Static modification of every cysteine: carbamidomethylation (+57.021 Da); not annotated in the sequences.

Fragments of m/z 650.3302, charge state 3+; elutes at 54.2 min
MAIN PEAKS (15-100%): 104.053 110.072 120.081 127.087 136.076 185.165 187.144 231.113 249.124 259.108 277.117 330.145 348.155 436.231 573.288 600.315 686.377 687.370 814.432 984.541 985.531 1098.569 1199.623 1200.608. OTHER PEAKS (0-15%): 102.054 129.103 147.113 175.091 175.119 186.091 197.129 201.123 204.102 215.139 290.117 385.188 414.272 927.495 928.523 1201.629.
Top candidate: EFAMGTITNGIQLHGGFR - 99%
Backbone bonds with an ion: 10 of 17
Neutral mass: 1947.969 Da
Stretches of unproven order: E1-F2, M4-I7, G10-I11, G15-F17
Fragment matches:
y1	175.119
y4	436.231
y5	573.288
y6	686.377
y7	814.432
y9	984.541
y10	1098.569
y11	1199.623
y11++	600.315
b2	277.117
b3	348.155
b2-H2O	259.108
b3-H2O	330.145
a1	102.054
a2	249.124
int TI-CO	187.144
int TI-H2O	197.129
int TI	215.139
int MGT	290.117
imm. M	104.053
imm. H	110.072
imm. F	120.081

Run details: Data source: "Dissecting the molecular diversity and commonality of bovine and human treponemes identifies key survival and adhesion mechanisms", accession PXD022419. Proteins were digested with trypsin. The mass spectrometer was Q Exactive.